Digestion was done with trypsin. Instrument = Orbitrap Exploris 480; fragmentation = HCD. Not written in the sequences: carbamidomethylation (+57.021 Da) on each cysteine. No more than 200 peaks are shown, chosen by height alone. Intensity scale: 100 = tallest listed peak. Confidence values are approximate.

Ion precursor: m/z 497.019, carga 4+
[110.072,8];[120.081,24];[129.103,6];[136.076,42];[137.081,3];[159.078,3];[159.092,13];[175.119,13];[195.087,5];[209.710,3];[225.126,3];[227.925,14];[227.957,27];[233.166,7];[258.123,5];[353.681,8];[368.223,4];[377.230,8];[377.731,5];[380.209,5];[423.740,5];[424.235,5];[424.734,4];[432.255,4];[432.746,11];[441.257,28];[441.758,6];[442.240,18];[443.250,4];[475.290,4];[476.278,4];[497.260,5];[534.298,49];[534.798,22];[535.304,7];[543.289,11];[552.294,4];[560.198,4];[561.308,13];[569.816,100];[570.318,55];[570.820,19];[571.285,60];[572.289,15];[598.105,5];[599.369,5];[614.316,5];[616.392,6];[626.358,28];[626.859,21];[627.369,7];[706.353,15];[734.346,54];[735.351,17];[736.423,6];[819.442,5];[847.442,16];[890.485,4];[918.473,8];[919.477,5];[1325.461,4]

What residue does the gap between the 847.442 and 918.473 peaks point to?
The gap is 71.031, which matches alanine (A), residue mass 71.037.

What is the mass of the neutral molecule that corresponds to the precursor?
1984.047 Da. Working: subtract the proton mass 1.00728 from the m/z, then multiply by 4.

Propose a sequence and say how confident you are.
ARVDEYLAWQHTALRR
Est. probability: 0.99
Also possible: -

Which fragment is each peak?
ion	m/z
immonium H	110.072
immonium Y	136.076
immonium Y iso1	137.081
immonium W	159.092
y1	175.119
int(AW)	258.123
y6-H2O++	368.223
y6++	377.230
y6++ iso1	377.731
y9+++	380.209
b4-H2O	424.235
y7-H2O++	432.255
y7-NH3++	432.746
y7++	441.257
y7++ iso1	441.758
b4	442.240
y8++	534.298
y8++ iso1	534.798
y8++ iso2	535.304
a5	543.289
y9-NH3++	561.308
y9++	569.816
y9++ iso1	570.318
y9++ iso2	570.820
b5	571.285
b5 iso1	572.289
y5-NH3	599.369
y5	616.392
y10++	626.358
y10++ iso1	626.859
a6	706.353
b6	734.346
b6 iso1	735.351
y6-NH3	736.423
a7	819.442
b7	847.442
b8	918.473
b8 iso1	919.477

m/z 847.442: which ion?
That peak, m/z 847.442, is b7: the first 7 residues (ARVDEYL), charge 1+.